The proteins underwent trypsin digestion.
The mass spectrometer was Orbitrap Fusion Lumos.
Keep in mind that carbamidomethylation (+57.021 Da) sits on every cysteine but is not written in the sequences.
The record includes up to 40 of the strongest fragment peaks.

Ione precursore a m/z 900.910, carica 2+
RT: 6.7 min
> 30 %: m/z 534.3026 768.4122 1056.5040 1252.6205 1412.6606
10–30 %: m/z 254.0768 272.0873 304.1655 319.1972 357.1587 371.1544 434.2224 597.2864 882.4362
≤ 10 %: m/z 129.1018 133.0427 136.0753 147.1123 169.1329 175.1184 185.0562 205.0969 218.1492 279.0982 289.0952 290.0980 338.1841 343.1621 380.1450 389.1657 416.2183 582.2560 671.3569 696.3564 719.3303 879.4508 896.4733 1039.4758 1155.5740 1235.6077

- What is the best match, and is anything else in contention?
  1) DSSVCPVCQPHPVYR (confidence 99%)

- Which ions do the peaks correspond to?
  133.0427 -> imm(C(cam)) | 136.0753 -> imm(Y) | 175.1184 -> y1 | 185.0562 -> b2-H2O | 272.0873 -> b3-H2O | 289.0952 -> int CQ | 290.0980 -> b3 | 338.1841 -> y2 | 357.1587 -> int VCP | 371.1544 -> b4-H2O | 389.1657 -> b4 | 534.3026 -> y4 | 671.3569 -> y5 | 719.3303 -> int PVCQPH | 768.4122 -> y6 | 879.4508 -> y7-NH3 | 896.4733 -> y7 | 1039.4758 -> y8-NH3 | 1056.5040 -> y8 | 1155.5740 -> y9 | 1235.6077 -> y10-NH3 | 1252.6205 -> y10 | 1412.6606 -> y11

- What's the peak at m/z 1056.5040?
  For m/z 1056.5040, the assignment is y8: the last 8 residues (CQPHPVYR), charge 1+.

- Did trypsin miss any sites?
  Missed sites: 0.